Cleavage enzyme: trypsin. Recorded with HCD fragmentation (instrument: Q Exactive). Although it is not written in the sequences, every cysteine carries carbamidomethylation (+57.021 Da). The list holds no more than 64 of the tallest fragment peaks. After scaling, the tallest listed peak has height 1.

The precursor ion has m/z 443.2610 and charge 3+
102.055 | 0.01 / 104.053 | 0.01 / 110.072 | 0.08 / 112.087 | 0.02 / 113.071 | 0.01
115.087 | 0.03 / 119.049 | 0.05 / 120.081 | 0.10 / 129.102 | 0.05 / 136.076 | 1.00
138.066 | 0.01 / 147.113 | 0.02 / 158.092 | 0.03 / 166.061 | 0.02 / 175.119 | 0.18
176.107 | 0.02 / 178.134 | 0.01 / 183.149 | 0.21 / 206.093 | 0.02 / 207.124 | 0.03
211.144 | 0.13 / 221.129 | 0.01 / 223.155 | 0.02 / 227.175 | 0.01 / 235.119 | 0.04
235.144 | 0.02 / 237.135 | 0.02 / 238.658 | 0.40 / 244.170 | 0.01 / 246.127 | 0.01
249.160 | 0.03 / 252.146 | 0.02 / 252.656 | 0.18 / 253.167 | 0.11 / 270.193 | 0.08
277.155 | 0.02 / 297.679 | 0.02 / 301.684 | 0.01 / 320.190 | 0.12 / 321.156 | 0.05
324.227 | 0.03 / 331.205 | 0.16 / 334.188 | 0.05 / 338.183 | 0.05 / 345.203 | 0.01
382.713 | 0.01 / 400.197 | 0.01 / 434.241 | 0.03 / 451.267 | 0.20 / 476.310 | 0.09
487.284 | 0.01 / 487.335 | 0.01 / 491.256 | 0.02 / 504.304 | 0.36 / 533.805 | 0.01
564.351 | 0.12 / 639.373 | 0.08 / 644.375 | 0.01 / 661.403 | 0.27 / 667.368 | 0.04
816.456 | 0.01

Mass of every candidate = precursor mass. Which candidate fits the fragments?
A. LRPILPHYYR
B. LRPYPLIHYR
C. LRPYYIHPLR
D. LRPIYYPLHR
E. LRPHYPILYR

Pick E, LRPHYPILYR.

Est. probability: 0.99
Fragment assignments: y(1) = 175.119, y(2) = 338.183, y(3) = 451.267, y(4) = 564.351, y(5) = 661.403, y(5) 2+ = 331.205, b(2) = 270.193, b(4) = 504.304, b(4) 2+ = 252.656, b(5) = 667.368, b(5) 2+ = 334.188, b(6) 2+ = 382.713, y(1)-NH3 = 158.092, y(2)-NH3 = 321.156, y(3)-NH3 = 434.241, y(5)-NH3 = 644.375, b(2)-NH3 = 253.167, a(4) = 476.310, a(5) = 639.373, int. PI-CO = 183.149, int. PH-CO = 207.124, int. PI = 211.144, int. IL = 227.175, int. PH = 235.119, int. LY-CO = 249.160, int. LY = 277.155, int. PIL = 324.227, immonium H = 110.072, immonium R-NH3 = 112.087, immonium Y = 136.076